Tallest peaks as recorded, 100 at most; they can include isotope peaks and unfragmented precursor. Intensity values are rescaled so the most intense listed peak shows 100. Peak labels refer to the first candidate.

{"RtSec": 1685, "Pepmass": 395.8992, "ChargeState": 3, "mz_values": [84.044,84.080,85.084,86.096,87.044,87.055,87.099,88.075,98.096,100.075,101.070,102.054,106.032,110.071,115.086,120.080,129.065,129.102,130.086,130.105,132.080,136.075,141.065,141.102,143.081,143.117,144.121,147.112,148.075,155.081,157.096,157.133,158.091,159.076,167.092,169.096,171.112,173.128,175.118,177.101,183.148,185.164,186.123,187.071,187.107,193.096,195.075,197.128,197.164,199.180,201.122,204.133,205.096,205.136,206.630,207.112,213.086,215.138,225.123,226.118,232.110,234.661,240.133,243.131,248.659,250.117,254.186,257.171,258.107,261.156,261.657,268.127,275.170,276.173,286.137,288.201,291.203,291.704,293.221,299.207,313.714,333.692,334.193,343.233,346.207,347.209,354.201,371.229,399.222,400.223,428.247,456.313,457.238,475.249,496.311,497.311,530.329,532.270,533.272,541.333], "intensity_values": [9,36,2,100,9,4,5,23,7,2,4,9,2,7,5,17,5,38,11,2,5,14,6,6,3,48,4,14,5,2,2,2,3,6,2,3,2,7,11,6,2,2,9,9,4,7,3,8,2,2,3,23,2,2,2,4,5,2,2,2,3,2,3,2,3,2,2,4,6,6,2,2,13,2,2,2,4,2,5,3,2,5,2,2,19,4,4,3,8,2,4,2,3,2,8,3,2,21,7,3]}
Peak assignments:
147.112 → y1 +K
204.133 → y2 +G
275.170 → y3 +A
346.207 → y4 +A
475.249 → y5 +E
532.270 → y6 +G
171.112 → b1 +(+57.02)-L
299.207 → b2 +K
428.247 → b3 +E
541.333 → b4 +L
129.102 → y1-H2O
130.086 → y1-NH3
186.123 → y2-H2O
187.107 → y2-NH3
457.238 → y5-H2O
141.102 → b2-H2O(2+)
143.117 → a1
258.107 → internal-GEA
371.229 → internal-KEL
84.044 → Imm-E-H2O
84.080 → Imm-K-NH3
86.096 → Imm-L/I
102.054 → Imm-E
85.084 → Imm-K-NH3+i
87.099 → Imm-L/I+i
130.105 → y1-H2O+i
144.121 → a1+i
205.136 → y2+i
276.173 → y3+i
347.209 → y4+i
533.272 → y6+i
Putative peptide: (+57.02)-LKELIGEAAGK 90%
Measured neutral mass: 1184.676 Da; Residues whose order the peaks leave open: none

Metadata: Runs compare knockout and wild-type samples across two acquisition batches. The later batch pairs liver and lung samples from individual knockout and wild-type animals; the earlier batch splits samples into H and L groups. Proteins were digested with trypsin. Which fragmentation method? HCD.